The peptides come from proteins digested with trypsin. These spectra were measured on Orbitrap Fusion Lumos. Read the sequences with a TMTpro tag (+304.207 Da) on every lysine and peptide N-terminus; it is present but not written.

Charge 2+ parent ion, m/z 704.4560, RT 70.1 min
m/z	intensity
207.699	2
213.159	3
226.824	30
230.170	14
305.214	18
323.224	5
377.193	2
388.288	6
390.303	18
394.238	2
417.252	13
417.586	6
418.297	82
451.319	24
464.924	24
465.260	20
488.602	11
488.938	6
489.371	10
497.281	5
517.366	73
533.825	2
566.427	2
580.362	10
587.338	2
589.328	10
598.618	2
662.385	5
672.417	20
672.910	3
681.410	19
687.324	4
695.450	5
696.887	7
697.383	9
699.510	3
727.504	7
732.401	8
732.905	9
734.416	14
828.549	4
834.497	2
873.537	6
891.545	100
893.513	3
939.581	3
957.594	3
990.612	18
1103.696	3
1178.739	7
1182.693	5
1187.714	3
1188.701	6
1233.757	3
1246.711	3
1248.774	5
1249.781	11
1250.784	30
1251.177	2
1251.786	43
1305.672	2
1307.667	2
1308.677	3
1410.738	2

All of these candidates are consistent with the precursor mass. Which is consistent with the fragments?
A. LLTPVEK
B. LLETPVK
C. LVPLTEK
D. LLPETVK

Final answer: C, LVPLTEK.

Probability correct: 95%
Ions assigned:
  305.21 intact tag
  390.30 a1
  418.30 b1
  451.32 y1
  489.37 a2
  517.37 b2
  580.36 y2
  681.41 y3
  695.45 parent-H2O++
  699.51 a4
  727.50 b4
  828.55 b5
  873.54 y5-H2O
  891.55 y5
  939.58 b6-H2O
  957.59 b6
  990.61 y6